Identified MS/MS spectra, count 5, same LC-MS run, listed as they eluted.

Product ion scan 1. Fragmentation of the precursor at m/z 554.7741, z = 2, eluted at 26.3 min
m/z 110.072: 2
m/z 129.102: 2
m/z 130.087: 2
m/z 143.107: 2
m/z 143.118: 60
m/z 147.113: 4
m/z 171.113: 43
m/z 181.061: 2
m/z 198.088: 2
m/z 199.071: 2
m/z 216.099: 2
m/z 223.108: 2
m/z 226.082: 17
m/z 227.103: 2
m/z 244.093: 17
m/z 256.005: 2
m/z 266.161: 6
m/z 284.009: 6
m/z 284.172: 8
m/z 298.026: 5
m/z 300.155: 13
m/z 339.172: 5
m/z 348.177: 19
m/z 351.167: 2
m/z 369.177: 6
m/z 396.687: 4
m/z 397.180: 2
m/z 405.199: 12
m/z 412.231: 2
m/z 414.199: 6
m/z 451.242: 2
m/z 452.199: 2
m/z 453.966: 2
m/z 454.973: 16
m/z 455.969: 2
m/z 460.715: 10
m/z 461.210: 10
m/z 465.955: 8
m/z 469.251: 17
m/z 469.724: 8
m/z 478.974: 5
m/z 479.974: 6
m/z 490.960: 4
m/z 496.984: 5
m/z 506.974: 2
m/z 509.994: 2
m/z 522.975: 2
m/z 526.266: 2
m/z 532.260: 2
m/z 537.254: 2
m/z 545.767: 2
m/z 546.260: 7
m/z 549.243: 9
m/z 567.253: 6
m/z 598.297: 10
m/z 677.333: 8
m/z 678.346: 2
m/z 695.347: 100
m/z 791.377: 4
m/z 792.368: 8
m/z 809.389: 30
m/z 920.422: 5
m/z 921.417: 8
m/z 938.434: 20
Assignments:
m/z 147.113: y1
m/z 284.172: y2
m/z 412.231: y4
m/z 469.251: y5
m/z 598.297: y6
m/z 695.347: y7
m/z 348.177: y7²⁺
m/z 809.389: y8
m/z 405.199: y8²⁺
m/z 938.434: y9
m/z 469.724: y9²⁺
m/z 526.266: y10²⁺
m/z 171.113: b2
m/z 300.155: b3
m/z 414.199: b4
m/z 129.102: y1-H2O
m/z 130.087: y1-NH3
m/z 266.161: y2-H2O
m/z 677.333: y7-H2O
m/z 339.172: y7-H2O²⁺
m/z 791.377: y8-H2O
m/z 792.368: y8-NH3
m/z 396.687: y8-NH3²⁺
m/z 920.422: y9-H2O
m/z 460.715: y9-H2O²⁺
m/z 461.210: y9-NH3²⁺
m/z 143.118: a2
m/z 545.767: p-H2O²⁺
m/z 546.260: p-NH3²⁺
m/z 216.099: internal EN-CO
m/z 226.082: internal EN-H2O
m/z 227.103: internal PE
m/z 244.093: internal EN
m/z 549.243: internal PEGGAH
m/z 110.072: immonium H
Proposed sequence: GLENPEGGAHK
Reliability: 99%
Other contenders: none close
Taxon: Homo sapiens | Order not shown by the fragments: G8-A9

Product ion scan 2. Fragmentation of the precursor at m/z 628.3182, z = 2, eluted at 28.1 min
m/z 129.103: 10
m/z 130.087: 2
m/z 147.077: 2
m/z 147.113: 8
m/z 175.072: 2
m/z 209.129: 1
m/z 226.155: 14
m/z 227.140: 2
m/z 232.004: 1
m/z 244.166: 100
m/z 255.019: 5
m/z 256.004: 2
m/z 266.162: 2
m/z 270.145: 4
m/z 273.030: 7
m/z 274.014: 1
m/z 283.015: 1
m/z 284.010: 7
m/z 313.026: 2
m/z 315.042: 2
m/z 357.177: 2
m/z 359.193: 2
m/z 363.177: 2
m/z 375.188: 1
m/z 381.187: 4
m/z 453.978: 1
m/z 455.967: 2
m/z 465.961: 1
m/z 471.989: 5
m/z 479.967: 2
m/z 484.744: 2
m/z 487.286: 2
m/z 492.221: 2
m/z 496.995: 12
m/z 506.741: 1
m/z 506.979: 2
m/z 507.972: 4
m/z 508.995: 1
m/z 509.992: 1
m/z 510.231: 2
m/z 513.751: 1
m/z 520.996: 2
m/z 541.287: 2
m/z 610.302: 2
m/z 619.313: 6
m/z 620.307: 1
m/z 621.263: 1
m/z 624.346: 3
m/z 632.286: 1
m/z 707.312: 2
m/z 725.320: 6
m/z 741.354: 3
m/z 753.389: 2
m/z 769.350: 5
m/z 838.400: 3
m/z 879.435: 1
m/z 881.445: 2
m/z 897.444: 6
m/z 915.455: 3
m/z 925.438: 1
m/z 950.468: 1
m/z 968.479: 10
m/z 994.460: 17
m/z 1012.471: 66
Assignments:
m/z 147.113: y1
m/z 244.166: y2
m/z 359.193: y3
m/z 487.286: y4
m/z 624.346: y5
m/z 753.389: y6
m/z 881.445: y7
m/z 968.479: y8
m/z 484.744: y8²⁺
m/z 541.287: y9²⁺
m/z 175.072: b2
m/z 375.188: b4
m/z 632.286: b6
m/z 769.350: b7
m/z 897.444: b8
m/z 1012.471: b9
m/z 506.741: b9²⁺
m/z 129.103: y1-H2O
m/z 130.087: y1-NH3
m/z 226.155: y2-H2O
m/z 227.140: y2-NH3
m/z 950.468: y8-H2O
m/z 270.145: b3-H2O
m/z 357.177: b4-H2O
m/z 879.435: b8-H2O
m/z 994.460: b9-H2O
m/z 147.077: a2
m/z 741.354: a7
m/z 619.313: p-H2O²⁺
m/z 266.162: internal HK
m/z 381.187: internal HKD
m/z 510.231: internal EHKD
Proposed sequence: SSLSQEHKDPK
Reliability: 99%
Other contenders: none close
Taxon: Homo sapiens | Order not shown by the fragments: none

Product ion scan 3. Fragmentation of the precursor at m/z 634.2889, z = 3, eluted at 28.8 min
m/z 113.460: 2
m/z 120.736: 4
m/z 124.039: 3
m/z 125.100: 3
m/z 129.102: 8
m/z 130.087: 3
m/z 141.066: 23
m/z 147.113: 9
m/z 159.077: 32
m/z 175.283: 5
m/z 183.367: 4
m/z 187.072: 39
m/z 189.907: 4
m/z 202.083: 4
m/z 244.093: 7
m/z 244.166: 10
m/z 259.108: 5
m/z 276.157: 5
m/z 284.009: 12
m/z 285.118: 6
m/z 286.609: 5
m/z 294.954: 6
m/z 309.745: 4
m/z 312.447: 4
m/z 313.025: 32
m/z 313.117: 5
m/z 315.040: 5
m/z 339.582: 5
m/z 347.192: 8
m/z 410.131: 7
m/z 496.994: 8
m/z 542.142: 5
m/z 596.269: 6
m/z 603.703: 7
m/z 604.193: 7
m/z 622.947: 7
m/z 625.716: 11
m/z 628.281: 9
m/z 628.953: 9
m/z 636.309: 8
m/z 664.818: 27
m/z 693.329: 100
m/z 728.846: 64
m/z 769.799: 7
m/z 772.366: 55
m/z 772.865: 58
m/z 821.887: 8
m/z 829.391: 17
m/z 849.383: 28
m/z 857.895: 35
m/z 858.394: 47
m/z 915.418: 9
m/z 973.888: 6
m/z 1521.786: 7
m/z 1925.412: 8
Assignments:
m/z 147.113: y1
m/z 276.157: y2
m/z 347.192: y3
m/z 915.418: y9
m/z 636.309: y12²⁺
m/z 664.818: y13²⁺
m/z 693.329: y14²⁺
m/z 728.846: y15²⁺
m/z 772.366: y16²⁺
m/z 829.391: y17²⁺
m/z 857.895: y18²⁺
m/z 187.072: b2
m/z 244.093: b3
m/z 129.102: y1-H2O
m/z 130.087: y1-NH3
m/z 849.383: y18-NH3²⁺
m/z 159.077: a2
m/z 628.281: p-H2O³⁺
m/z 202.083: internal NS
m/z 772.865: y16²⁺+i
m/z 858.394: y18²⁺+i
Proposed sequence: GEGNSAGGAERPGPMGEAEK
Reliability: 99%
Other contenders: none close
Taxon: Homo sapiens | Order not shown by the fragments: G1-E2, A9-R11, P12-E17

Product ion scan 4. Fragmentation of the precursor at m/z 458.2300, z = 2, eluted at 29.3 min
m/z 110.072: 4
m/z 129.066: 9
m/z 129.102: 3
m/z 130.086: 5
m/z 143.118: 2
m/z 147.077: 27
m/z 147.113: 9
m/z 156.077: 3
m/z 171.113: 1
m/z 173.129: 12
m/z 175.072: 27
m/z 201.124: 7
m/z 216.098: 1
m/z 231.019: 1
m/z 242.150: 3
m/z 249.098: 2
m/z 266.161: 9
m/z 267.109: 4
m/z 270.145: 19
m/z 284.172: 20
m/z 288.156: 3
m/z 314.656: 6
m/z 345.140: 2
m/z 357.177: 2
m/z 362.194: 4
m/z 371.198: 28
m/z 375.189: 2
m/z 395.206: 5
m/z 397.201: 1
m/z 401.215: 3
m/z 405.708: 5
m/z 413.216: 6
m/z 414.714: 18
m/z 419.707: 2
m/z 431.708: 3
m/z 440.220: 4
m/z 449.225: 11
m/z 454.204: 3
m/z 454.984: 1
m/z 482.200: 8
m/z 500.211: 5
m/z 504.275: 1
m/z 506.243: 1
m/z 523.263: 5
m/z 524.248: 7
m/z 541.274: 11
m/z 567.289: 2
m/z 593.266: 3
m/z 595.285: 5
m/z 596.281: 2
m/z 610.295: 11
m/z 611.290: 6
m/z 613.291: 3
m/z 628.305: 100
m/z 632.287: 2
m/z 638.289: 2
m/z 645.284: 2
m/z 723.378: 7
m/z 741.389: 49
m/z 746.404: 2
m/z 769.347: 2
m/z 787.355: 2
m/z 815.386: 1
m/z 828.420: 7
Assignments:
m/z 147.113: y1
m/z 284.172: y2
m/z 413.216: y3
m/z 541.274: y4
m/z 628.305: y5
m/z 314.656: y5²⁺
m/z 741.389: y6
m/z 371.198: y6²⁺
m/z 828.420: y7
m/z 414.714: y7²⁺
m/z 175.072: b2
m/z 288.156: b3
m/z 375.189: b4
m/z 632.287: b6
m/z 769.347: b7
m/z 129.102: y1-H2O
m/z 130.086: y1-NH3
m/z 266.161: y2-H2O
m/z 395.206: y3-H2O
m/z 523.263: y4-H2O
m/z 524.248: y4-NH3
m/z 610.295: y5-H2O
m/z 723.378: y6-H2O
m/z 362.194: y6-H2O²⁺
m/z 405.708: y7-H2O²⁺
m/z 270.145: b3-H2O
m/z 357.177: b4-H2O
m/z 147.077: a2
m/z 449.225: p-H2O²⁺
m/z 173.129: internal SL-CO
m/z 201.124: internal SL
m/z 216.098: internal SQ
m/z 249.098: internal EH-H2O
m/z 267.109: internal EH
m/z 345.140: internal SQE
m/z 482.200: internal SQEH
m/z 110.072: immonium H
Proposed sequence: SSLSQEHK
Reliability: 99%
Other contenders: none close
Taxon: Homo sapiens | Order not shown by the fragments: none

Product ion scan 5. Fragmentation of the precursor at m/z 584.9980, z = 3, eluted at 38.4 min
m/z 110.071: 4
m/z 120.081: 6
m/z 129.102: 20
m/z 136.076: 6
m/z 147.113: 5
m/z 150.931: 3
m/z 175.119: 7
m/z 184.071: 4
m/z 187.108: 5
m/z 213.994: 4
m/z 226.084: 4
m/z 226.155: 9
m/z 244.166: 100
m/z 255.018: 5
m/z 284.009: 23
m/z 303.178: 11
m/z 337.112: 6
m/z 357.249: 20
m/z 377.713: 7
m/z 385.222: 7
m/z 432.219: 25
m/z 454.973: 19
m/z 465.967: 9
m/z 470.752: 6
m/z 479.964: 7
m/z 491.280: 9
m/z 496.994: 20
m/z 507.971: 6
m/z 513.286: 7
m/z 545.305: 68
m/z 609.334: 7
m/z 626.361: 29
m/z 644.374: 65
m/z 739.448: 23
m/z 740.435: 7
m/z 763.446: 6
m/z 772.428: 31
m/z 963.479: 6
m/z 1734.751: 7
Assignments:
m/z 175.119: y1
m/z 303.178: y2
m/z 432.219: y3
m/z 545.305: y4
m/z 644.374: y5
m/z 772.428: y6
m/z 385.222: b3
m/z 513.286: b4
m/z 626.361: b5
m/z 739.448: b6
m/z 491.280: b8²⁺
m/z 377.713: y6-H2O²⁺
m/z 120.081: b2-H2O²⁺
m/z 609.334: b5-NH3
Proposed sequence: KQQQLLNQQVLEQR
Reliability: 99%
Other contenders: none close
Taxon: Homo sapiens | Order not shown by the fragments: K1-Q3, N7-Q8

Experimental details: The sample originates from Homo sapiens. MS2 fragmentation method: HCD.